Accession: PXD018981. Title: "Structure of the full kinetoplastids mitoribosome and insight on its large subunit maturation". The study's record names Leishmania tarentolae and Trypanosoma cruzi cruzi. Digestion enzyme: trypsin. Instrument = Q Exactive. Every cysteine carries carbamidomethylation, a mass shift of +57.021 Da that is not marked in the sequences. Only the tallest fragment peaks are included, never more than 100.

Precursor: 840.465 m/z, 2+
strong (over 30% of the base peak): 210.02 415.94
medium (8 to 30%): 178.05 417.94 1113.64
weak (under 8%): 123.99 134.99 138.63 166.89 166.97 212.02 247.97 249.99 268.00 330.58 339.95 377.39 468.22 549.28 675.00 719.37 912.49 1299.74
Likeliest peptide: GSVHSVPLALPYVQGR (90%)
Modified residues: none | Monoisotopic mass: 1678.9155 Da | Bonds covered: 4 of 15 | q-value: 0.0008 | Precursor neutral mass: 1678.915 Da | Order taken from the database: G1-H4, P7-L10, P11-R16
Marked peaks: {"y10": 1113.64, "y6": 719.37, "b5": 468.22, "b6-H2O": 549.28, "y12": 1299.74}